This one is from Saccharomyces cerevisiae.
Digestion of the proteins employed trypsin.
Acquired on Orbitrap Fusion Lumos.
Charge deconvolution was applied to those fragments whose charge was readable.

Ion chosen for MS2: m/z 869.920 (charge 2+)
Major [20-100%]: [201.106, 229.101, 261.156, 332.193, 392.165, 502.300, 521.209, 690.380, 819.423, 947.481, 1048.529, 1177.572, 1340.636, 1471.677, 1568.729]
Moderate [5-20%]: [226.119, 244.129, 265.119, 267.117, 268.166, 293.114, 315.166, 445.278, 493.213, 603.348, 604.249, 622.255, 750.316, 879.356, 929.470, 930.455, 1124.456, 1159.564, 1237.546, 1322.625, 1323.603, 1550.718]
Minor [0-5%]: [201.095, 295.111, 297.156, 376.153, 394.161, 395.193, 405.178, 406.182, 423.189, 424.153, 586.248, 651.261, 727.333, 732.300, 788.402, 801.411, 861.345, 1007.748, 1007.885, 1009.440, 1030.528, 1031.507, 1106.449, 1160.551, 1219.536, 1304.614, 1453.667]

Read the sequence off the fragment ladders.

The precursor ion at m/z 869.920 carries charge 2+, so its neutral mass is 1737.825 Da.

Beginning at water plus a proton (19.018), read the y ions from the C-terminus:
y2 261.156: +242.138 = a gap consistent with E + L/I, or K + N
y3 332.193: +71.037 = A
y4 445.278: +113.085 = L/I
y5 502.300: +57.022 = G
y6 603.348: +101.048 = T
y7 690.380: +87.032 = S
y8 819.423: +129.043 = E
y9 947.481: +128.058 = Q
y10 1048.529: +101.048 = T
y11 1177.572: +129.043 = E
y12 1340.636: +163.064 = Y
y13 1471.677: +131.041 = M
y14 1568.729: +97.052 = P
From the end of the y ladder to the whole peptide (MH+): 170.10 = a gap consistent with A + V, or G + L/I

The b-ion series, read from the N-terminus, with a start of 1.007 (one proton):
b 268.166: +267.159 = a gap, left open
b 1237.546: +969.380 = a gap, left open

That gives <170.10>PMYETQESTGLA<242.138>; these steps do not settle the rest. L = Leu or Ile.

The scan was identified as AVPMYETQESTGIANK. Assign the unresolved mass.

- AV: calculated 170.106, observed 170.10
- NK: calculated 242.138, observed 242.138
The peptide's calculated mass is 1737.824 Da.

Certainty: almost certain
Peaks accounted for:
m/z 201.11: int(PM-CO)
m/z 229.10: int(PM)
m/z 244.13: y2-NH3+
m/z 261.16: y2+
m/z 265.12: int(YE-CO)
m/z 267.12: int(MY-CO)
m/z 268.17: b3+
m/z 293.11: int(YE)
m/z 295.11: int(MY)
m/z 315.17: y3-NH3+
m/z 332.19: y3+
m/z 376.15: int(YET-H2O)
m/z 392.17: int(PMY)
m/z 394.16: int(YET)
m/z 424.15: int(MYE)
m/z 445.28: y4+
m/z 502.30: y5+
m/z 521.21: int(PMYE)
m/z 603.35: y6+
m/z 622.26: int(PMYET)
m/z 690.38: y7+
m/z 727.33: y13-H2O++
m/z 750.32: int(PMYETQ)
m/z 801.41: y8-H2O+
m/z 819.42: y8+
m/z 929.47: y9-H2O+
m/z 930.46: y9-NH3+
m/z 947.48: y9+
m/z 1030.53: y10-H2O+
m/z 1031.51: y10-NH3+
m/z 1048.53: y10+
m/z 1159.56: y11-H2O+
m/z 1160.55: y11-NH3+
m/z 1177.57: y11+
m/z 1219.54: b11-H2O+
m/z 1237.55: b11+
m/z 1322.63: y12-H2O+
m/z 1323.60: y12-NH3+
m/z 1340.64: y12+
m/z 1453.67: y13-H2O+
m/z 1471.68: y13+
m/z 1550.72: y14-H2O+
m/z 1568.73: y14+